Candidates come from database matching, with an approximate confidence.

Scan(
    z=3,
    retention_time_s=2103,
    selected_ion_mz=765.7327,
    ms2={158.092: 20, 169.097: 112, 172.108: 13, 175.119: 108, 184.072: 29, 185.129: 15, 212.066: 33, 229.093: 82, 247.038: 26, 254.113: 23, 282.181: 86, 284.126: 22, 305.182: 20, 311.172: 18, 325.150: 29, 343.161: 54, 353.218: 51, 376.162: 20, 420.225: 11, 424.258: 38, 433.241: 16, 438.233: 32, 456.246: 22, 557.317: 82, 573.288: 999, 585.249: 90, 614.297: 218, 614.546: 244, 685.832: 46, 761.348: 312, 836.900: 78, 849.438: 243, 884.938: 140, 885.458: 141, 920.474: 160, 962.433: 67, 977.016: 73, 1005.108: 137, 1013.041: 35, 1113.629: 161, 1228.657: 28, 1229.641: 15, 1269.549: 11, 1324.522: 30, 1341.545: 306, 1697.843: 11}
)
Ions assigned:
| m/z | ion |
|---|---|
| 305.182 | y_3 +ASK |
| 433.241 | y_4 +Q |
| 1113.629 | y_10 |
| 557.317 | y_10^2+ |
| 1228.657 | y_11 +D |
| 849.438 | y_16^2+ |
| 920.474 | y_18^2+ +AA |
| 977.016 | y_19^2+ +L |
| 343.161 | b_4 |
| 456.246 | b_5 +L |
| 254.113 | b_3-18 |
| 325.150 | b_4-18 |
| 438.233 | b_5-18 |
| 282.181 | internal-PAL |
| 284.126 | internal-APD |
| 353.218 | internal-PALA |
| 424.258 | internal-PALAA |
| 585.249 | internal-PDASVD |
Proposed peptide: SSPALAAPDASVDPKETPKQASK - fairly high
Molecular formula: C98H163N27O36
Calculated mass: 2294.1754 Da
Intensity explained: 27%
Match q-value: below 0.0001
Taxon: Mus musculus
Observed mass: 2294.176 Da
Order not shown by the fragments: S1-A4, P8-V12, P14-K19, A21-K23

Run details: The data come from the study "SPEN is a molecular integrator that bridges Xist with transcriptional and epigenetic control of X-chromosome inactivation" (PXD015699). The sample was sourced from Mus musculus. Conditions of this sample: material: nuclear extract; extract: GFP-trap immunoprecipitate. Protein digestion was performed with trypsin. Tandem mass spectra were obtained on Q Exactive HF-X by means of HCD fragmentation.